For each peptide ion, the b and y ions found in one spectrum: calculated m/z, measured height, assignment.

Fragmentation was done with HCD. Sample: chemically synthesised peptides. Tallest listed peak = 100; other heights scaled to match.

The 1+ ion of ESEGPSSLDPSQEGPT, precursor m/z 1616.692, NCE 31
[217.1183,5] [y2]
[274.1397,4] [y3]
[403.1823,4] [y4]
[531.2409,6] [y5]
[587.2308,2] [b6]
[618.2729,4] [y6]
[674.2628,2] [b7]
[715.3257,100] [y7]
[787.3469,5] [b8]
[830.3527,17] [y8]
[902.3738,14] [b9]
[943.4367,4] [y9]
[1086.4586,3] [b11]
[1214.5536,9] [y12]
[1271.5750,11] [y13]
[1343.5597,7] [b13]
[1400.5812,5] [b14]
[1400.6176,5] [y14]

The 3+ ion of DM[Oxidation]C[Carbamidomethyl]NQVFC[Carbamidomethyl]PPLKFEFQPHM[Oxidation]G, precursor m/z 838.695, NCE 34
[223.0747,21] [y2]
[229.0968,2] [y4^2+]
[263.0696,76] [b2]
[360.1336,25] [y3]
[423.1003,18] [b3]
[457.1864,100] [y4]
[537.1432,14] [b4]
[568.7633,6] [y9^2+]
[585.2449,3] [y5]
[665.2018,17] [b5]
[673.8317,10] [y11^2+]
[722.3581,88] [y12^2+]
[732.3134,9] [y6]
[764.2702,8] [b6]
[802.3734,17] [y13^2+]
[861.3560,5] [y7]
[875.9077,17] [y14^2+]
[925.4418,10] [y15^2+]
[1008.4244,11] [y8]
[1046.4926,5] [y17^2+]
[1136.5193,5] [y9]
[1346.6561,6] [y11]
[1443.7090,7] [y12]

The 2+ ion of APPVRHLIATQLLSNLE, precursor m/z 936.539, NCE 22
[148.0604,1] [y1]
[169.0972,2] [b2]
[261.1445,4] [y2]
[266.1499,1] [b3]
[365.2183,1] [b4]
[375.1874,3] [y3]
[462.2195,8] [y4]
[521.3195,2] [b5]
[575.3035,7] [y5]
[592.8486,4] [b11^2+]
[649.3906,16] [b12^2+]
[658.3784,2] [b6]
[688.3876,4] [y6]
[705.9326,33] [b13^2+]
[749.4487,18] [b14^2+]
[771.4624,7] [b7]
[806.4701,38] [b15^2+]
[816.4462,4] [y7]
[852.4938,8] [y15^2+]
[863.0121,100] [b16^2+]
[884.5465,18] [b8]
[901.0201,7] [y16^2+]
[917.4938,5] [y8]
[955.5836,8] [b9]
[988.5309,7] [y9]
[1056.6312,5] [b10]
[1101.6150,4] [y10]
[1184.6898,5] [b11]
[1297.7739,6] [b12]
[1410.8580,6] [b13]
[1497.8900,2] [b14]
[1703.9802,2] [y15]

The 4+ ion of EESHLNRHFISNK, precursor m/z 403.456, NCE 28
[147.1128,31] [y1]
[231.1396,2] [y4^2+]
[259.0925,2] [b2]
[261.1557,16] [y2]
[304.6738,12] [y5^2+]
[339.1859,10] [y8^3+]
[348.1878,100] [y3]
[376.8806,22] [y9^3+]
[422.5669,39] [y10^3+]
[451.5776,75] [y11^3+]
[461.2718,32] [y4]
[494.5918,13] [y12^3+]
[502.2389,5] [b8^2+]
[508.2752,15] [y8^2+]
[564.8173,26] [y9^2+]
[575.7731,3] [b9^2+]
[608.3402,12] [y5]
[632.3151,1] [b10^2+]
[633.3467,2] [y10^2+]
[745.3992,2] [y6]

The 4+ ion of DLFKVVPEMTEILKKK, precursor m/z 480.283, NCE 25
[147.1128,4] [y1]
[229.1183,17] [b2]
[315.2391,1] [y5^2+]
[351.7129,4] [b6^2+]
[376.1867,3] [b3]
[400.2393,11] [b7^2+]
[406.2372,72] [y10^3+]
[430.2842,5] [y7^2+]
[439.2600,2] [y11^3+]
[495.8044,15] [y8^2+]
[504.2816,7] [b4]
[514.9811,3] [y13^3+]
[560.3257,13] [y9^2+]
[564.0039,59] [y14^3+]
[603.3501,41] [b5]
[608.8521,100] [y10^2+]
[658.3864,3] [y11^2+]
[702.4185,20] [b6]
[707.9205,7] [y12^2+]
[990.6016,1] [y8]

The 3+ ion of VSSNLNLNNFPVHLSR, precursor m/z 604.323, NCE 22
[187.1077,41] [b2]
[354.7112,17] [y6^2+]
[388.1827,5] [b4]
[501.2667,16] [b5]
[542.2883,52] [y9^2+]
[598.8304,28] [y10^2+]
[655.8518,97] [y11^2+]
[708.4152,31] [y6]
[712.3939,37] [y12^2+]
[728.3937,5] [b7]
[769.4153,30] [y13^2+]
[812.9313,100] [y14^2+]
[856.4474,80] [y15^2+]

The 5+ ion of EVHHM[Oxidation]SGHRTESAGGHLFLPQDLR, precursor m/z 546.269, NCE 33
[175.1190,10] [y1]
[229.1183,3] [b2]
[288.2030,73] [y2]
[314.6743,37] [y5^2+]
[366.1772,6] [b3]
[371.2163,3] [y6^2+]
[403.2299,16] [y3]
[492.5530,1] [b13^3+]
[503.2361,3] [b4]
[511.5602,1] [b14^3+]
[530.5673,3] [b15^3+]
[531.2885,15] [y4]
[576.2536,40] [b16^3+]
[613.9483,12] [b17^3+]
[628.3413,100] [y5]
[645.3379,1] [y17^3+]
[662.9711,4] [b18^3+]
[693.3557,1] [y19^3+]
[700.6658,1] [b19^3+]
[702.8073,1] [b12^2+]
[738.3259,1] [b13^2+]
[741.4254,17] [y6]
[766.8366,1] [b14^2+]
[795.3473,23] [b15^2+]
[863.8768,8] [b16^2+]
[888.4938,14] [y7]
[920.4188,1] [b17^2+]
[1001.5778,2] [y8]

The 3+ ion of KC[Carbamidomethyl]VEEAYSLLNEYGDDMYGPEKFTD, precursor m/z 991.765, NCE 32
[235.0925,88] [y2]
[289.1329,13] [b2]
[388.2013,24] [b3]
[484.2131,24] [b8^2+]
[510.2558,52] [y4]
[517.2439,14] [b4]
[646.2865,22] [b5]
[717.3236,68] [b6]
[718.8400,34] [b12^2+]
[736.3512,47] [y6]
[793.3727,100] [y7]
[880.3869,72] [b7]
[956.4360,26] [y8]
[967.4189,58] [b8]
[1080.5031,64] [b9]
[1193.5870,35] [b10]
[1374.5519,19] [y12]

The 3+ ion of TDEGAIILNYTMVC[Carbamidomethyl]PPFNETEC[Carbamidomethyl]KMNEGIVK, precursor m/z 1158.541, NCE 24
[147.1128,10] [y1]
[474.1831,25] [b5]
[587.2672,37] [b6]
[700.3512,29] [b7]
[813.4352,11] [b8]
[946.9477,100] [y16^2+]
[1026.9630,62] [y17^2+]
[1076.4972,48] [y18^2+]
[1090.5415,13] [b10]
[1142.0175,23] [y19^2+]
[1192.5413,53] [y20^2+]
[1274.0730,42] [y21^2+]
[1331.0945,71] [y22^2+]
[1387.6365,77] [y23^2+]
[1421.6981,12] [b13]
[1444.1785,64] [y24^2+]
[1500.7206,18] [y25^2+]
[1551.7141,12] [y13]

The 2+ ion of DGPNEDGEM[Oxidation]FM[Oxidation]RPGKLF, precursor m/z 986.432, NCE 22
[384.1514,2] [b4]
[513.1940,3] [b5]
[561.3395,7] [y5]
[628.2209,13] [b6]
[717.4406,4] [y6]
[730.3391,2] [y12^2+]
[814.2850,3] [b8]
[847.3509,9] [b15^2+]
[900.4082,13] [y15^2+]
[903.8929,23] [b16^2+]
[928.9189,100] [y16^2+]
[1011.5444,2] [y8]
[1158.5798,3] [y9]
[1344.6439,7] [y11]